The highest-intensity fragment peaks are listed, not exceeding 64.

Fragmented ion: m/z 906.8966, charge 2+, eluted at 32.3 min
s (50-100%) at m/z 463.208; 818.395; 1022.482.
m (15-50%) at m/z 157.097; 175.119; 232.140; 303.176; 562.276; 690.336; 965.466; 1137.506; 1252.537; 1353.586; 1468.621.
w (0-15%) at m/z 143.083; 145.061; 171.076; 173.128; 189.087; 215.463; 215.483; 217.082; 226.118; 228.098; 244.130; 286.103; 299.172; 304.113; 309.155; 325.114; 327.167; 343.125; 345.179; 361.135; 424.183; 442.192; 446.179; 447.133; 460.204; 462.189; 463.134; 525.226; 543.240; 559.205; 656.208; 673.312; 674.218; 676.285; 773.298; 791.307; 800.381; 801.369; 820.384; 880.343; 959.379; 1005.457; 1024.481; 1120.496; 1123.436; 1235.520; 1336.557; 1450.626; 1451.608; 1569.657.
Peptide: VGSTDTDDGFQQVC(+57.02)AGR - high, 99%
Modified residues: carbamidomethylation on C14
Calculated mass: 1811.7744 Da
Explained intensity: 89%
Bonds covered: 15 of 16
From protein: Phosphate-binding protein of phosphate ABC transporter (FRAAL4942, Q0RG06)
Protein positions: 638-654
Order taken from the database: V1-G2
Matched peaks: [(463.208, "y4"), (1022.482, "y9"), (818.395, "y7"), (690.336, "y6"), (1137.506, "y10"), (1252.537, "y11"), (562.276, "y5"), (1353.586, "y12"), (232.140, "y2"), (303.176, "y3"), (1468.621, "y13"), (965.466, "y8"), (157.097, "b2"), (175.119, "y1"), (327.167, "b4-H2O"), (217.082, "TD internal"), (460.204, "b5"), (801.369, "y7-NH3"), (361.135, "GSTD internal"), (171.076, "ST-H2O internal"), (244.130, "b3"), (286.103, "STD-H2O internal"), (1569.657, "y14"), (442.192, "b5-H2O"), (226.118, "b3-H2O"), (673.312, "y6-NH3"), (1336.557, "y12-NH3"), (145.061, "GS internal"), (791.307, "b8"), (543.240, "b6-H2O"), (446.179, "y4-NH3"), (189.087, "ST internal"), (1005.457, "y9-NH3"), (304.113, "STD internal"), (1120.496, "y10-NH3"), (345.179, "b4"), (1235.520, "y11-NH3"), (447.133, "DTDD internal"), (773.298, "b8-H2O"), (676.285, "b7")]

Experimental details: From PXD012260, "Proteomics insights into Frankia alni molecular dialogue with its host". In terms of species, the sample is from Frankia alni ACN14a. The protease used was trypsin. The data come from Q Exactive.